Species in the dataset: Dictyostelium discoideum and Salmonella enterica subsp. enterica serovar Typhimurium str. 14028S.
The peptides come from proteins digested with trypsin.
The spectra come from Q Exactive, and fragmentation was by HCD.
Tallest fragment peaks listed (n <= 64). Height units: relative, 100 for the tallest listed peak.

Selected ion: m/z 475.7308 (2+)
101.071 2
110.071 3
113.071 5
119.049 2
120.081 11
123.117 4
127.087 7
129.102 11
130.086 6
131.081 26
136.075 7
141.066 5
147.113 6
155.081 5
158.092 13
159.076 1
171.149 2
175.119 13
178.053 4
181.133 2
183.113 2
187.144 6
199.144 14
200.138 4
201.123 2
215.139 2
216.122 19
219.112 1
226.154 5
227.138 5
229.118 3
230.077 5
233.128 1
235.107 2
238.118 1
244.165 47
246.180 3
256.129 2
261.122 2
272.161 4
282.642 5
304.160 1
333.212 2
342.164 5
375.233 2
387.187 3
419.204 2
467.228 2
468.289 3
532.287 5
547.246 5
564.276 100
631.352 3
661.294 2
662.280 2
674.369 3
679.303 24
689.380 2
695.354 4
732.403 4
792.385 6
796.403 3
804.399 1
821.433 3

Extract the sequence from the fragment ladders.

For precursor m/z 475.7308 and charge 2+: neutral mass 949.447 Da.

y ladder from the C-terminus, baseline water + proton = 19.018:
y1 175.119: +156.101 = R
y2 304.160: +129.041 = E
y3 467.228: +163.068 = Y
y4 564.276: +97.048 = P
y5 679.303: +115.027 = D
y6 792.385: +113.082 = L/I
Difference between MH+ and the last y ion: 158.07 = T with the terminal +57.02

b series, read from the N-terminus, beginning at a proton (1.007):
b1 159.076: +158.069 = T with the terminal +57.02
b2 272.161: +113.085 = L/I
b3 387.187: +115.026 = D

The assignment is (cam)-TLDPYER, and calculation gives its mass as 949.451 Da. Telling L from I takes more than these masses.

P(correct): 90%
Annotated peaks: 175.119 -> y1 | 304.160 -> y2 | 467.228 -> y3 | 564.276 -> y4 | 282.642 -> y4(2+) | 679.303 -> y5 | 792.385 -> y6 | 159.076 -> b1 | 272.161 -> b2 | 387.187 -> b3 | 158.092 -> y1-NH3 | 547.246 -> y4-NH3 | 661.294 -> y5-H2O | 662.280 -> y5-NH3 | 131.081 -> a1 | 244.165 -> a2 | 201.123 -> int(LD-CO) | 229.118 -> int(LD) | 233.128 -> int(PY-CO) | 261.122 -> int(PY) | 136.075 -> Imm-Y